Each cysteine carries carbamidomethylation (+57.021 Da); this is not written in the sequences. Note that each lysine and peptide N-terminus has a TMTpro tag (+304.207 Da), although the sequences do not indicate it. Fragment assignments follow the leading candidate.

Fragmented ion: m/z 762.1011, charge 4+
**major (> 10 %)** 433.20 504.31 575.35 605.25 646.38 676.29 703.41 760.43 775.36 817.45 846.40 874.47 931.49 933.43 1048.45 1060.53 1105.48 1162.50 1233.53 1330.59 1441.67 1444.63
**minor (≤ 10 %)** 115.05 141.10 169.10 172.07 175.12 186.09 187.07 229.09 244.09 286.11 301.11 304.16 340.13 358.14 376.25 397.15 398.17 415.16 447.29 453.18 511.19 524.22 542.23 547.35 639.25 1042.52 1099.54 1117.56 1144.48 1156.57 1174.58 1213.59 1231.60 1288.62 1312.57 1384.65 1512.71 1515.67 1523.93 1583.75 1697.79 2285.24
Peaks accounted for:
y1 +R	175.12
y2 +E	304.16
y3 +E	433.20
y5 +GD	605.25
y6 +A	676.29
y7 +V	775.36
y8 +A	846.40
y9 +S	933.43
y10 +D	1048.45
y11 +G	1105.48
y12 +G	1162.50
y13 +A	1233.53
y14 +P	1330.59
y15 +N	1444.63
y16 +A	1515.67
b1 +A	376.25
b2 +A	447.29
b3 +G	504.31
b4 +A	575.35
b5 +A	646.38
b6 +G	703.41
b7 +G	760.43
b8 +G	817.45
b9 +G	874.47
b10 +G	931.49
b11 +E	1060.53
b12 +G	1117.56
b13 +G	1174.58
b14 +G	1231.60
b15 +G	1288.62
y12-H2O	1144.48
y14-H2O	1312.57
b11-H2O	1042.52
b12-H2O	1099.54
b13-H2O	1156.57
b14-H2O	1213.59
b17-H2O	1384.65
b18-H2O	1441.67
b19-H2O	1512.71
b20-H2O	1583.75
b21-H2O	1697.79
a4	547.35
internal GG	115.05
internal PA-CO	141.10
internal PA	169.10
internal GGG	172.07
internal AN	186.09
internal GE	187.07
internal GGGG	229.09
internal GGE	244.09
internal GGGE	301.11
internal PAGGD	398.17
Best candidate: AAGAAGGGGGEGGGGGGGAANPAGGDSAVAGDEER, 0.99
PTMs: only the fixed ones | Formula: C113[13C]7H190N40[15N]2O51 | Error: +0.4 ppm | Explained intensity: 94% | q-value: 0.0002 | Organism: Rattus norvegicus | Precursor neutral mass: 3044.375 Da

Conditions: The sample was prepared from Rattus norvegicus. Sample details: material: hippocampus; time: aged (70 weeks old at start); tmt mix: ethanol gavage and water gavage rats; fraction: 1. Proteins were cut into peptides with trypsin. Measured on Q Exactive HF.